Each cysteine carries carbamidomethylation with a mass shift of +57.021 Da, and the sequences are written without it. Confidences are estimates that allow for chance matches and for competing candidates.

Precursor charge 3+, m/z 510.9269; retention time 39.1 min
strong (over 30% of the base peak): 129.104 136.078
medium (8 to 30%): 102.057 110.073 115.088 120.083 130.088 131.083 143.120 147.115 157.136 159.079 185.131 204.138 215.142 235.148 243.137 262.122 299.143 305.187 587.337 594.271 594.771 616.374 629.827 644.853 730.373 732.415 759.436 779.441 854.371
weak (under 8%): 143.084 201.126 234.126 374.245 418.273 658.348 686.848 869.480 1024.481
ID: ASNFNQHWQLTGK
Match probability: 99%
Could also be: none
Formula: C68H99N21O20
Explained intensity: 35%
Bond coverage: 9 of 12
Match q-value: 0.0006
Precursor neutral mass: 1529.759 Da
Order not shown by the fragments: F4-Q6, W8-Q9
Peak labels: 110.07 imm H | 120.08 imm F | 129.10 y1-H2O | 130.09 y1-NH3 | 131.08 a2 | 147.12 y1 | 159.08 b2 | 201.13 y4-NH3 2+ | 204.14 y2 | 305.19 y3 | 418.27 y4 | 629.83 y10 2+ | 686.85 y11 2+ | 730.37 y12 2+ | 732.42 y6 | 869.48 y7

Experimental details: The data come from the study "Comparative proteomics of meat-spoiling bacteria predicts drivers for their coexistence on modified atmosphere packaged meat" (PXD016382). The sample: material: bacterial cells; medium: meat simulation medium; time: exponential growth phase. Digestion was done with trypsin. Spectra from Q Exactive HF-X, fragmentation method HCD.